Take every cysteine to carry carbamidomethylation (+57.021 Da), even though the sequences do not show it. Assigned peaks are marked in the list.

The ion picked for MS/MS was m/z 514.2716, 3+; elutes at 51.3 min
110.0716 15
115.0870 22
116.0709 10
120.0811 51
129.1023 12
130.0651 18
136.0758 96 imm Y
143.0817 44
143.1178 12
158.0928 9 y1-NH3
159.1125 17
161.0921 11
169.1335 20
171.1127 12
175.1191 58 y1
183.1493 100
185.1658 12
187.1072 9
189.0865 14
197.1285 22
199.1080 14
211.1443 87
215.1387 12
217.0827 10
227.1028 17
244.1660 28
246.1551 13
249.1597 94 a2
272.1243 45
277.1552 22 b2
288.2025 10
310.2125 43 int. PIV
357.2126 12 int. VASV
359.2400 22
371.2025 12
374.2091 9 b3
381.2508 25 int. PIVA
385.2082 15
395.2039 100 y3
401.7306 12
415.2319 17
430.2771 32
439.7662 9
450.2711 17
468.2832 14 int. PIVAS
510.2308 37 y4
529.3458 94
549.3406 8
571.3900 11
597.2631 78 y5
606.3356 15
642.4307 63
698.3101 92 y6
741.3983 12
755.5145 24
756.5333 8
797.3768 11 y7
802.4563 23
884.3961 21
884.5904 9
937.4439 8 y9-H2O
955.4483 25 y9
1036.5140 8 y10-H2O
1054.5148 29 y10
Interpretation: LYPIVASVTSDGYR (very strong)
Mods: none
Molecular formula: C70H109N17O22
Theoretical neutral mass: 1539.7933 Da
Mass error: -0.2 ppm
Bond coverage: 10 of 13
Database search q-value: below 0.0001
Protein match: Proteasome subunit beta (prcB, Q0RLT7)
Location: 237-250
Observed mass: 1539.793 Da
Further peaks fit a co-eluting peptide: AAEILVALAR (2+), giving b2 = 143.0817; y2 = 246.1551; b3 = 272.1243; y3 = 359.2400; b4 = 385.2082; y4 = 430.2771; y5 = 529.3458; y6 = 642.4307; y7 = 755.5145

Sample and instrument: The sample material stems from Frankia alni ACN14a. Experimental condition: strain: ACN14a. The proteins were cleaved with trypsin. Spectrometer: Q Exactive.